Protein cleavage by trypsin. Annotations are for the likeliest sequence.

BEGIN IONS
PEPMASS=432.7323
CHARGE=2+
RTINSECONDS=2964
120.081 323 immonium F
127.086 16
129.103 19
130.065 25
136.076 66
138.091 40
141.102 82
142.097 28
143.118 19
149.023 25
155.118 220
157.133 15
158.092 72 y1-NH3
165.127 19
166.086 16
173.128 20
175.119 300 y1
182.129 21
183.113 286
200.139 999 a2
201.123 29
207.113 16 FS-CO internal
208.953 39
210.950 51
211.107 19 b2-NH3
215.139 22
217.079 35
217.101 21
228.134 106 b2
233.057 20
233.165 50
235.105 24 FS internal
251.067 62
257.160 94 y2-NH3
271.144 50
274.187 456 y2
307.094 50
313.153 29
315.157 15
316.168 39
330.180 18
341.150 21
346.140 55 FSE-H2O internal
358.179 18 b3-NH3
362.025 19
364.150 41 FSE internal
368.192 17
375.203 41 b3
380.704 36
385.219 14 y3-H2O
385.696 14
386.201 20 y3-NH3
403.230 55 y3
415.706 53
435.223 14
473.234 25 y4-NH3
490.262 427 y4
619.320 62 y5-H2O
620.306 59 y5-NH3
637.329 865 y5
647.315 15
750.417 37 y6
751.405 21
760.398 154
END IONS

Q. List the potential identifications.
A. NLFSEVR
Assignment confidence: firm, 99%

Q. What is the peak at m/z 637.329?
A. m/z 637.329 represents y5, namely the last 5 residues (FSEVR), charge 1+.

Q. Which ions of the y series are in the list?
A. y1, y2, y3, y4, y5 and y6.

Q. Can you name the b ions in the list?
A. b2 and b3.